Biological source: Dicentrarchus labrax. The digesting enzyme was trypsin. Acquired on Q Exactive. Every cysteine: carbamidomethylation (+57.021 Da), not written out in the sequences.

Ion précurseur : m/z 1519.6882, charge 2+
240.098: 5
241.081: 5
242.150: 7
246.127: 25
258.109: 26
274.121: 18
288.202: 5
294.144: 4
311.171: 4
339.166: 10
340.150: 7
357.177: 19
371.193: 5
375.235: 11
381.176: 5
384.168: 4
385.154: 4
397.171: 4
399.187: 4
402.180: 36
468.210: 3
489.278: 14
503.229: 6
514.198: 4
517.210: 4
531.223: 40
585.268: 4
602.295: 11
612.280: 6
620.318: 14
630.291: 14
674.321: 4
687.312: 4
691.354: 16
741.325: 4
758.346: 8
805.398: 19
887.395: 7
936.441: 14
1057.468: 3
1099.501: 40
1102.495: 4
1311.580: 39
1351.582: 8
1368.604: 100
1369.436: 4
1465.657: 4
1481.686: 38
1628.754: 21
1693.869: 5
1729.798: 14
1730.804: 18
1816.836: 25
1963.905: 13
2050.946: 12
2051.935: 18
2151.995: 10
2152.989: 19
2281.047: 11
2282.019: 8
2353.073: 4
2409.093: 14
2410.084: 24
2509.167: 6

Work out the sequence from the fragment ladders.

The precursor appears at m/z 1519.6882 with charge 2+; its neutral mass is 3037.362 Da.

y series (read from the C-terminus; start 19.018, water plus a proton):
y2 288.202: +269.184 = a gap that may be L/I + R (this step gives no order)
y3 375.235: +87.033 = S
y4 489.278: +114.043 = N
y5 620.318: +131.040 = M
y6 691.354: +71.036 = A
y7 805.398: +114.044 = N
y8 936.441: +131.043 = M
y9 1099.501: +163.060 = Y
y11 1311.580: +212.079 = a gap that may be D + P (this step gives no order)
y12 1368.604: +57.024 = G
y13 1481.686: +113.082 = L/I
y14 1628.754: +147.068 = F
y15 1729.798: +101.044 = T
y16 1816.836: +87.038 = S
y17 1963.905: +147.069 = F
y18 2050.946: +87.041 = S
y19 2151.995: +101.049 = T
y? 2409.093: +257.098 = a gap that may be A + W, or C(+57.02) + P, or E + Q (this step gives no order)
Gap between the last y ion and the whole peptide (MH+): 629.28 = a gap that this step does not resolve

The b ions, taken from the N-terminus, build up from a proton (1.007):
b2 274.121: +273.114 = a gap that may be C(+57.02) + L/I, or S + W (this step gives no order)
b3 402.180: +128.059 = Q
b4 531.223: +129.043 = E
b5 630.291: +99.068 = V
b6 687.312: +57.021 = G
b7 758.346: +71.034 = A
b8 887.395: +129.049 = E

Putting the steps together: <gap 273.114>QEVGAETSFSTFLG<gap 212.079>YMNAMNS<gap 269.184>. This is not a full sequence. Each L may be isoleucine.

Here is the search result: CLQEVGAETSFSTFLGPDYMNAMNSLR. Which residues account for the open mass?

The gap of 273.114 is C(cam)L, calculated 273.115.
The gap of 212.079 is PD, calculated 212.080.
The gap of 269.184 is LR, calculated 269.185.
Peptide mass: 3037.362 Da (calculated).

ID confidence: 0.99
Fragment annotation: 1368.604 y12, 531.223 b4, 1099.501 y9, 1311.580 y11, 1481.686 y13, 402.180 b3, 258.109 QE internal, 1816.836 y16, 246.127 a2, 2410.084 y22 iso1, 1628.754 y14, 357.177 QEV internal, 2152.989 y19 iso1, 805.398 y7, 1730.804 y15 iso1, 274.121 b2, 2051.935 y18 iso1, 691.354 y6, 620.318 y5, 630.291 b5, 936.441 y8, 2409.093 y22, 489.278 y4, 1729.798 y15, 1963.905 y17, 2050.946 y18, 602.295 a5, 375.235 y3, 339.166 QEV-18 internal, 2151.995 y19, 1351.582 y12-17, 758.346 b7, 887.395 b8, 242.150 LQ internal, 503.229 a4, 612.280 b5-18, 288.202 y2, 371.193 LQE internal, 240.098 QE-18 internal, 741.325 b7-17, 385.154 b3-17, 384.168 b3-18, 514.198 b4-17, 687.312 b6, 1057.468 b10-18